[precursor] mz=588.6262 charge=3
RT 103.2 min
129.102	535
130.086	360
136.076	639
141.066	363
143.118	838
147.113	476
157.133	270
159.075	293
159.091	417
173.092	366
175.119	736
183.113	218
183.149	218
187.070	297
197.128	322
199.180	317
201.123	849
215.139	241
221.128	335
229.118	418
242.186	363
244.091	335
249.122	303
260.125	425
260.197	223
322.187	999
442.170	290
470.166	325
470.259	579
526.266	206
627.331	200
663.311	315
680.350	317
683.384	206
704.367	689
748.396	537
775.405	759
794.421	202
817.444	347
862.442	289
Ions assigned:
175.12  y1
322.19  y2
704.37  y6
775.41  y7
862.44  y8
244.09  b2
Rank 1: [Carbamidomethyl]-ADLTAEMISAPLGDFR [25%]
Observed mass: 1762.857 Da

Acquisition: Sample: Mus musculus. Recorded for this sample: genotype: wild type. Enzymatic digestion was performed using trypsin. The peptide ions were fragmented by HCD; the mass spectrometer was Q Exactive Plus.